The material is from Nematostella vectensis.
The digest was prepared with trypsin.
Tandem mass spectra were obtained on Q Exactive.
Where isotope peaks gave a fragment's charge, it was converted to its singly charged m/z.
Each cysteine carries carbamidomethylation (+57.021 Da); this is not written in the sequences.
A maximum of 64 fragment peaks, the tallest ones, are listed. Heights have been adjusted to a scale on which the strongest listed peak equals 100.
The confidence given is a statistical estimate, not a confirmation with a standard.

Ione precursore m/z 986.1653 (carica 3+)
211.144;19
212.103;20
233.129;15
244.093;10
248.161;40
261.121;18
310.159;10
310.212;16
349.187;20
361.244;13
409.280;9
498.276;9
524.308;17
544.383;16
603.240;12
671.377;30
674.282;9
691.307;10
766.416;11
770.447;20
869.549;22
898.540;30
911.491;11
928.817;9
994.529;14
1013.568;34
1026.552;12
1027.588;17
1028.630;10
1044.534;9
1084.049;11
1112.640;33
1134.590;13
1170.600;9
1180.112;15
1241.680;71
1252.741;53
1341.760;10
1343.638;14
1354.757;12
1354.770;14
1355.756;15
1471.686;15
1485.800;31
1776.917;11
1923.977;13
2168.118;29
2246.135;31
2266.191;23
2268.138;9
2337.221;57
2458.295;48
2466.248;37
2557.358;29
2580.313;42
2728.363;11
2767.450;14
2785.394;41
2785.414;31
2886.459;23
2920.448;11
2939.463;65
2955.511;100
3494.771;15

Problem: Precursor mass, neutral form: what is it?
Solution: With 1.00728 as the proton mass, (m/z − 1.00728) × 3 = 2955.474 Da.

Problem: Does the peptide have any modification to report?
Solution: No.

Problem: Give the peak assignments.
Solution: b3-H2O = 212.103, internal-NE = 244.093, y2 = 248.161, y3 = 361.244, y8-H2O^2 = 498.276, y4 = 524.308, b6-NH3 = 603.240, y5 = 671.377, b7-NH3 = 674.282, b7 = 691.307, y6 = 770.447, y7 = 898.540, y8 = 1013.568, y16^2 = 1026.552, y17^2 = 1084.049, y9 = 1112.640, y10 = 1241.680, b12 = 1343.638, y11 = 1354.757, y11 M+1 = 1355.756, b13 = 1471.686, y12 = 1485.800, y14 = 1776.917, y15 = 1923.977, y18 = 2266.191, b20-H2O = 2268.138, y19 = 2337.221, y20 = 2466.248, y21 = 2580.313

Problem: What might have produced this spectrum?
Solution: ATGFNEAVDKFYQMLEVDKVFYITK
Posterior probability: 99%

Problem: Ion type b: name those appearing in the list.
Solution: b7, b12 and b13.